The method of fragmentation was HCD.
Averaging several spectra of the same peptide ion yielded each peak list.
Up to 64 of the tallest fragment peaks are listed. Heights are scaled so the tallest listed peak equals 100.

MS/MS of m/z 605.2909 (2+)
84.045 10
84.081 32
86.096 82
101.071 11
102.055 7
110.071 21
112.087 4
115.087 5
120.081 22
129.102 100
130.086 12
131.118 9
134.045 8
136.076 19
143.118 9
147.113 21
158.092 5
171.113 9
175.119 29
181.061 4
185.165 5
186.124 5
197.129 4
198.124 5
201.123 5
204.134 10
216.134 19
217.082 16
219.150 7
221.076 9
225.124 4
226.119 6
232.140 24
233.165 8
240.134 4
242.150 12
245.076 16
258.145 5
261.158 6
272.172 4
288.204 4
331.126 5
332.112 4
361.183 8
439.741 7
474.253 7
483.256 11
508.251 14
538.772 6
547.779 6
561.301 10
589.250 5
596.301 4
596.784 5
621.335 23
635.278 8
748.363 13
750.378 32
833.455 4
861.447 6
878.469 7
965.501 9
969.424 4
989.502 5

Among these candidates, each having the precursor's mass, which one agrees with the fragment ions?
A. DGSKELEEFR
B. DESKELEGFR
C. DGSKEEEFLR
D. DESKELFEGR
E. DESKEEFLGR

Answer: D (DESKELFEGR). Per candidate, the matched b and y ions number 2 for A, 12 for B, 3 for C, 14 for D and 12 for E.

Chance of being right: 99%
Annotated peaks: y1 = 175.119, y2 = 232.140, y3 = 361.183, y4 = 508.251, y5 = 621.335, y6 = 750.378, y7 = 878.469, y7^2 = 439.741, y8 = 965.501, y8^2 = 483.256, y9^2 = 547.779, b2 = 245.076, b3 = 332.112, b5 = 589.250, y1-NH3 = 158.092, y7-NH3 = 861.447, y8-H2O^2 = 474.253, y9-H2O^2 = 538.772, a2 = 217.082, internal SK-H2O = 198.124, internal SK = 216.134, internal LF-CO = 233.165, internal KE-H2O = 240.134, internal KE = 258.145, internal LF = 261.158, immonium E-H2O = 84.045, immonium K-NH3 = 84.081, immonium L/I = 86.096, immonium E = 102.055, immonium R-NH3 = 112.087, immonium F = 120.081